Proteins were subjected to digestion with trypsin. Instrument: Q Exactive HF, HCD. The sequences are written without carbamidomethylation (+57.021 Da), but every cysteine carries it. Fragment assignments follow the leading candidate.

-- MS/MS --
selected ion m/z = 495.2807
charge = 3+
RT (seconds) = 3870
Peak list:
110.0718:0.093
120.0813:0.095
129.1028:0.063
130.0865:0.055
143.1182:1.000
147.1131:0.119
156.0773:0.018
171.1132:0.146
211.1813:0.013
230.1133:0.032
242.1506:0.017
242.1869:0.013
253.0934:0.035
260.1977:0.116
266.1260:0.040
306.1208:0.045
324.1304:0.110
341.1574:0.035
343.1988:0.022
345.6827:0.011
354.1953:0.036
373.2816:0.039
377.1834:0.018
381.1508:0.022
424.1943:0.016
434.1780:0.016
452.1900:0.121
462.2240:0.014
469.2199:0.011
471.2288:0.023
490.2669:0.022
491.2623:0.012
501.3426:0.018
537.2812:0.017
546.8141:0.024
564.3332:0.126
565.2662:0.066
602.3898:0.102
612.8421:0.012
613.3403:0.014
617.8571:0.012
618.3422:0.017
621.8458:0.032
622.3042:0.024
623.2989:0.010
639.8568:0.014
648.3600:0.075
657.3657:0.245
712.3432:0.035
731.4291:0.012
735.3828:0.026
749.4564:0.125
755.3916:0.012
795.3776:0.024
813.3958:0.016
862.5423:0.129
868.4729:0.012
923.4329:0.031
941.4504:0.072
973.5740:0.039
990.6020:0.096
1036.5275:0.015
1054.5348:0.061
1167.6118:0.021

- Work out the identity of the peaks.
  110.0718 = imm H, 120.0813 = imm F, 129.1028 = y1-H2O, 130.0865 = y1-NH3, 143.1182 = a2, 147.1131 = y1, 171.1132 = b2, 230.1133 = internal TQ, 242.1506 = b3, 242.1869 = y2-H2O, 253.0934 = internal DH, 260.1977 = y2, 266.1260 = internal HQ, 324.1304 = internal ADH, 343.1988 = internal TQI, 373.2816 = y3, 377.1834 = internal FTQ, 381.1508 = internal DHQ, 452.1900 = internal ADHQ, 490.2669 = internal QLFT, 501.3426 = y4, 564.3332 = y9++, 602.3898 = y5, 612.8421 = y10-H2O++, 613.3403 = y10-NH3++, 621.8458 = y10++, 648.3600 = y11-H2O++, 657.3657 = y11++, 735.3828 = b7, 749.4564 = y6, 862.5423 = y7, 973.5740 = y8-NH3, 990.6020 = y8

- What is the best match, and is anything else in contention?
  GIADHQLFTQILK
Conf.: confident

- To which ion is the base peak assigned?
  m/z 143.1182 is assigned as a2, that is, the first 2 residues (GI), charge 1+, minus CO.

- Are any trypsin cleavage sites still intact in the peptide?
  Count: 0.

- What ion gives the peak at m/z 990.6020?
  The ion y8 gives the peak at m/z 990.6020; it corresponds to the last 8 residues (QLFTQILK), charge 1+.

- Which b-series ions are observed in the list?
  b2, b3 and b7.